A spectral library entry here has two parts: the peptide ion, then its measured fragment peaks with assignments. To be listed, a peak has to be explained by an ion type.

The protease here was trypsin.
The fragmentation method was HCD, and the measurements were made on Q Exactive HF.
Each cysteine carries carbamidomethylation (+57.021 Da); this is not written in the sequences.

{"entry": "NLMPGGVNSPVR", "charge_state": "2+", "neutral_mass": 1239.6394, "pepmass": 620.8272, "peak_list": {"1013.517": [12.4, "y10"], "882.477": [100.0, "y9"], "865.450": [3.0, "y9-NH3"], "864.464": [1.4, "y9-H2O"], "785.426": [10.5, "y8"], "728.403": [4.0, "y7"], "572.314": [3.8, "y5"], "512.246": [1.3, "PGGVNS internal"], "507.263": [1.8, "y10^2"], "458.271": [1.8, "y4"], "441.742": [16.6, "y9^2"], "371.240": [2.1, "y3"], "359.174": [16.4, "b3"], "354.213": [1.4, "y3-NH3"], "342.147": [4.1, "b3-NH3"], "341.162": [1.1, "b3-H2O"], "311.171": [1.9, "PGGV internal"], "228.134": [24.4, "b2"], "212.102": [1.3, "PGG internal"], "211.107": [1.8, "b2-NH3"], "200.139": [50.7, "a2"], "175.119": [2.5, "y1"], "155.081": [1.7, "PG internal"], "127.087": [1.2, "PG-CO internal"], "104.053": [9.7, "M immonium"]}}
P(correct): 99%

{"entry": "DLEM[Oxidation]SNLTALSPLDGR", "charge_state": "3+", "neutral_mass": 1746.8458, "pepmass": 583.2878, "peak_list": {"991.435": [3.9, "b9"], "974.423": [7.3, "b9-H2O isotope"], "973.422": [6.0, "b9-H2O"], "929.498": [14.8, "y9"], "902.388": [7.2, "b8-H2O"], "828.453": [32.4, "y8"], "819.348": [9.4, "b7"], "757.417": [30.5, "y7"], "739.407": [4.2, "y7-H2O"], "706.267": [8.1, "b6"], "688.256": [8.5, "b6-H2O"], "644.333": [85.3, "y6"], "626.323": [3.1, "y6-H2O"], "557.301": [100.0, "y5"], "540.277": [4.7, "y5-NH3"], "505.194": [7.8, "b4"], "462.198": [4.3, "M[Oxidation]SNL internal"], "460.248": [18.0, "y4"], "358.159": [10.3, "b3"], "349.116": [4.7, "M[Oxidation]SN internal"], "347.164": [14.7, "y3"], "326.170": [4.6, "PLD internal"], "322.670": [8.3, "y6^2"], "279.154": [39.0, "y5^2"], "277.083": [9.4, "EM[Oxidation] internal"], "272.159": [3.0, "ALS internal"], "259.073": [7.4, "EM[Oxidation]-H2O internal"], "232.139": [65.8, "y2"], "229.117": [19.8, "b2"], "215.113": [3.2, "y2-NH3"], "211.143": [5.5, "PL internal"], "202.082": [4.2, "SN internal"], "201.122": [85.7, "a2"], "185.128": [4.8, "AL internal"], "185.091": [3.5, "SP internal"], "183.148": [11.0, "PL-CO internal"], "175.118": [9.6, "y1"], "173.091": [4.4, "TA internal"], "158.092": [5.9, "y1-NH3"], "157.132": [11.4, "AL-CO internal"], "157.097": [5.9, "SP-CO internal"], "145.096": [4.0, "TA-CO internal"], "102.055": [3.5, "E immonium"]}}
P(correct): 99%

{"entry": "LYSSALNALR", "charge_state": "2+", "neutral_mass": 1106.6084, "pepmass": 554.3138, "peak_list": {"994.524": [15.1, "y9"], "831.467": [87.7, "y8"], "744.436": [19.6, "y7"], "657.402": [11.6, "y6"], "586.366": [9.4, "y5"], "473.282": [13.7, "y4"], "277.154": [8.6, "b2"], "251.102": [3.5, "YS internal"], "249.159": [52.1, "a2"], "175.119": [19.0, "y1"], "159.076": [3.6, "SA internal"], "158.092": [7.6, "y1-NH3"], "136.075": [100.0, "Y immonium"], "131.081": [6.2, "SA-CO internal"]}}
P(correct): 99%

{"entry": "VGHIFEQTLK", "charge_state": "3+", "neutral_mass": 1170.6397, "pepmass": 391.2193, "peak_list": {"878.499": [22.7, "y7"], "861.478": [6.8, "y7-NH3"], "765.414": [22.5, "y6"], "600.339": [8.2, "y5-H2O"], "554.308": [5.6, "b5"], "536.791": [8.8, "y9^2"], "508.282": [7.0, "y8^2"], "472.277": [18.8, "y4-NH3"], "471.292": [5.9, "y4-H2O"], "407.240": [11.5, "b4"], "361.244": [18.2, "y3"], "308.172": [28.8, "GHI internal"], "294.157": [35.5, "b3"], "260.197": [22.7, "y2"], "242.187": [6.9, "y2-H2O"], "195.088": [100.0, "GH internal"], "167.093": [14.2, "GH-CO internal"], "147.113": [55.1, "y1"], "130.087": [39.5, "y1-NH3"], "129.102": [33.0, "a2"], "120.081": [43.7, "F immonium"], "110.072": [32.7, "H immonium"], "102.056": [9.4, "E immonium"], "101.072": [6.7, "Q immonium"]}}
P(correct): 99%

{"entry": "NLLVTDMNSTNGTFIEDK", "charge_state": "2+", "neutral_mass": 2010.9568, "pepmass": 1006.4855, "peak_list": {"1672.746": [8.2, "y15 isotope"], "1671.739": [6.9, "y15"], "1654.719": [2.5, "y15-NH3"], "1573.675": [25.8, "y14 isotope"], "1572.673": [22.6, "y14"], "1555.649": [5.0, "y14-NH3"], "1554.662": [3.4, "y14-H2O"], "1472.628": [7.3, "y13 isotope"], "1471.632": [6.5, "y13"], "1454.598": [2.1, "y13-NH3"], "1356.606": [10.8, "y12"], "1339.572": [2.5, "y12-NH3"], "1225.563": [13.8, "y11"], "1208.535": [5.1, "y11-NH3"], "1111.520": [15.6, "y10"], "1094.496": [2.2, "y10-NH3"], "1093.514": [1.7, "y10-H2O"], "1024.492": [10.8, "y9"], "923.442": [11.5, "y8"], "906.419": [1.7, "y8-NH3"], "809.401": [23.0, "y7"], "791.388": [2.2, "y7-H2O"], "752.383": [5.9, "y6"], "656.359": [2.4, "b6"], "651.331": [16.0, "y5"], "638.348": [1.9, "b6-H2O"], "541.329": [1.9, "b5"], "505.226": [1.3, "FIED internal"], "504.264": [13.6, "y4"], "462.163": [2.2, "TDMN internal"], "440.284": [13.1, "b4"], "429.231": [2.8, "LVTD internal"], "391.180": [15.7, "y3"], "373.169": [15.2, "y3-H2O"], "341.216": [100.0, "b3"], "324.190": [6.3, "b3-NH3"], "323.206": [6.2, "b3-H2O"], "316.149": [2.1, "VTD internal"], "314.206": [4.1, "LVT internal"], "313.221": [12.0, "a3"], "298.139": [1.3, "VTD-H2O internal"], "296.195": [4.3, "LVT-H2O internal"], "262.138": [16.8, "y2"], "261.158": [2.0, "FI internal"], "246.089": [2.6, "MN internal"], "233.164": [1.5, "FI-CO internal"], "228.133": [69.5, "b2"], "227.174": [3.3, "LL internal"], "217.081": [1.6, "TD internal"], "216.097": [1.6, "TN internal"], "213.158": [7.4, "LV internal"], "211.107": [2.3, "b2-NH3"], "201.122": [2.9, "VT internal"], "200.138": [83.7, "a2"], "199.180": [1.8, "LL-CO internal"], "185.164": [11.5, "LV-CO internal"], "183.112": [7.4, "VT-H2O internal"], "173.127": [1.3, "VT-CO internal"], "147.112": [6.6, "y1"], "130.086": [4.7, "y1-NH3"], "129.102": [4.7, "y1-H2O"], "120.080": [1.6, "F immonium"], "104.053": [1.3, "M immonium"]}}
P(correct): 99%